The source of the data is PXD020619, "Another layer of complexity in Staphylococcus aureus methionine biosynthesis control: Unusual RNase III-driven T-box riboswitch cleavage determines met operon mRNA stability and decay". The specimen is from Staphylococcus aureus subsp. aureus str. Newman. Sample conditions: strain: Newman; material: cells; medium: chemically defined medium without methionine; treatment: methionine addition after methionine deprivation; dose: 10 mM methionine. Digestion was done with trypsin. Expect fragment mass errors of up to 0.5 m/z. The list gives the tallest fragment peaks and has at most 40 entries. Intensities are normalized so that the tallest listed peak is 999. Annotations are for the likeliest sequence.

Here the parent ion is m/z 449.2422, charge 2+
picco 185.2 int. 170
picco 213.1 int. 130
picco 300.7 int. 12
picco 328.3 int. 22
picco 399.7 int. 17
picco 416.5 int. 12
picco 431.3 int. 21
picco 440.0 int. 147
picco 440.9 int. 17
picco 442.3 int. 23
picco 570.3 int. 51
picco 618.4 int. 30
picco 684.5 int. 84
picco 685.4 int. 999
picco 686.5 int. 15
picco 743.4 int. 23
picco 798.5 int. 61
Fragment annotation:
685.4 → y6
185.2 → a2
213.1 → b2
798.5 → y7
570.3 → y5
442.3 → y4
743.4 → b7
328.3 → b3
686.5 → y6 M+1
Potential peptides: {"VIDQSAEK(+8.01)": 0.99}
Modifications: a heavy SILAC label on K8
Theoretical neutral mass: 896.4695 Da
Error: +0.4 ppm
Residues the ladder does not order: S5-E7